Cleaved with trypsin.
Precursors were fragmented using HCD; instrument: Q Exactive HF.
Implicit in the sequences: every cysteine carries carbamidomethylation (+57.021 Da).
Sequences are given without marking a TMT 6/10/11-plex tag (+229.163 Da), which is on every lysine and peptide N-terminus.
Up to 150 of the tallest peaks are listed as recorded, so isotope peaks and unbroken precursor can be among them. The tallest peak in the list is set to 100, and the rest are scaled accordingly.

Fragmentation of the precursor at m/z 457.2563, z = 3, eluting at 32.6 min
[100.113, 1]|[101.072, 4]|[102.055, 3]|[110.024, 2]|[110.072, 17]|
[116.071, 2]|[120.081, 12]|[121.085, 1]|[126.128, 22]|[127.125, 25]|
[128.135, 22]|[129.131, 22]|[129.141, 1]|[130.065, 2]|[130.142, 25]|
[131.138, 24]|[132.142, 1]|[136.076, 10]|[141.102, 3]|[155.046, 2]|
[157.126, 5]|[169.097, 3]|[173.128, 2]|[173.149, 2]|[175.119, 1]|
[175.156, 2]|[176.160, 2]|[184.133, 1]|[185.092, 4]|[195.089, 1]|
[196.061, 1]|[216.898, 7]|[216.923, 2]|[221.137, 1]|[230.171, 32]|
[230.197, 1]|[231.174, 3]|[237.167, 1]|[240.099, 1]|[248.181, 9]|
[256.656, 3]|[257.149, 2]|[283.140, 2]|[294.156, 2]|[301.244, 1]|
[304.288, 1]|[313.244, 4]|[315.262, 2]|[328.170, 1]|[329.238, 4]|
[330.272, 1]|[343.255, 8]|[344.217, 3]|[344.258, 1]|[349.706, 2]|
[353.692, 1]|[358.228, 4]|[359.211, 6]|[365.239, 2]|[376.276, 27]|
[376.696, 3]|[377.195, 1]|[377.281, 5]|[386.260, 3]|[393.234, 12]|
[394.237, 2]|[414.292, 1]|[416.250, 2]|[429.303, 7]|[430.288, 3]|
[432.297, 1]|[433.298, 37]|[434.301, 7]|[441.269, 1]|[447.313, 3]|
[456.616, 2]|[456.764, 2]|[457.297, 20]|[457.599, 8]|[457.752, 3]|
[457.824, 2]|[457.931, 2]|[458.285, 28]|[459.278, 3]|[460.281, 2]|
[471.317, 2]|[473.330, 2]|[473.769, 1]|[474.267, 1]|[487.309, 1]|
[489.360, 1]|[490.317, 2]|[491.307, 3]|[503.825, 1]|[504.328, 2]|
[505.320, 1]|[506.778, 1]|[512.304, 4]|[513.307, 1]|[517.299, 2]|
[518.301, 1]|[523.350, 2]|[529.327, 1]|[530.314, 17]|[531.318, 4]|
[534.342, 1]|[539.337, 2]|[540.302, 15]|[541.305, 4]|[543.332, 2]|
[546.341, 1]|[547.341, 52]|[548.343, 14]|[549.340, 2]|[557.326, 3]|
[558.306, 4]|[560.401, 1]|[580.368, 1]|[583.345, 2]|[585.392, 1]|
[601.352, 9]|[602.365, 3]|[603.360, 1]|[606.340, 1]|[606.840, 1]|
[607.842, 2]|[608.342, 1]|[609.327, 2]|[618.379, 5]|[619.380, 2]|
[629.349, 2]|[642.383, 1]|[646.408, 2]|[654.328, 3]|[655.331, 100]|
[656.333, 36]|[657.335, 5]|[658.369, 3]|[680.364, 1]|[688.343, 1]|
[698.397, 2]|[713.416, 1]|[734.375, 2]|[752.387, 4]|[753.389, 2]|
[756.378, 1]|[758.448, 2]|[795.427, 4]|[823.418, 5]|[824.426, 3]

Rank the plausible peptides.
{"YFDPANGK": "99%"}

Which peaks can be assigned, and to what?
imm F (120.08) | imm F isotope (121.09) | reporter (126.13) | reporter (127.13) | reporter (128.14) | reporter (129.13) | reporter (129.14) | reporter (130.14) | reporter (131.14) | reporter isotope (132.14) | imm Y (136.08) | int. PA-CO (141.10) | int. PA (169.10) | cleaved tag (230.17) | cleaved tag isotope (231.17) | int. PAN (283.14) | y5-NH3 2+ (349.71) | a1 (365.24) | y1 (376.28) | y1 isotope (377.28) | b1 (393.23) | b1 isotope (394.24) | y2 (433.30) | y2 isotope (434.30) | a2 (512.30) | a2 isotope (513.31) | y3-H2O (529.33) | y3-NH3 (530.31) | y3-NH3 isotope (531.32) | b2 (540.30) | b2 isotope (541.31) | y3 (547.34) | y3 isotope (548.34) | y4-NH3 (601.35) | y4 (618.38) | y4 isotope (619.38) | b3 (655.33) | b3 isotope (656.33) | b3 2nd isotope (657.34) | b4-H2O (734.38) | b4 (752.39) | b4 isotope (753.39) | a5 (795.43) | b5 (823.42) | b5 isotope (824.43)

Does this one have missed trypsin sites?
No.

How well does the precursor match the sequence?
A theoretical m/z of 457.2554 puts the error at +2.0 ppm.